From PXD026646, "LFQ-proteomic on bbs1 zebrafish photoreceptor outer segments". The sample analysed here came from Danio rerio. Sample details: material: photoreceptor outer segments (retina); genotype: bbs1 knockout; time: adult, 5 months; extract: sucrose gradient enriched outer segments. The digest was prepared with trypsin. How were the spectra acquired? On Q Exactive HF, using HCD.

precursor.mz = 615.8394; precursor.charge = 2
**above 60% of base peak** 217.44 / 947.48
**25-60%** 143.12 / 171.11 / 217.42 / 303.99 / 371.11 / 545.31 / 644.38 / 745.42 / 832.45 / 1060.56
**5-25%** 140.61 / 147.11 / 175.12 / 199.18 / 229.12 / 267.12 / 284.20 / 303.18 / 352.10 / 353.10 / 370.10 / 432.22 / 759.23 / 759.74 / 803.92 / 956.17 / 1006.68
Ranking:
- GIIDSTVLEQR - near certain
PTMs: none; Calculated monoisotopic mass: 1229.6616 Da; Share of listed intensity explained: 58%; Bonds covered: 9 of 10; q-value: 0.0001; Observed mass: 1229.664 Da
Labelled peaks:
ion	m/z
y8	947.48
y7	832.45
y4	545.31
a2	143.12
b2	171.11
y6	745.42
y9	1060.56
y5	644.38
y2	303.18
internal-ID	229.12
y3	432.22
y1	175.12
b3	284.20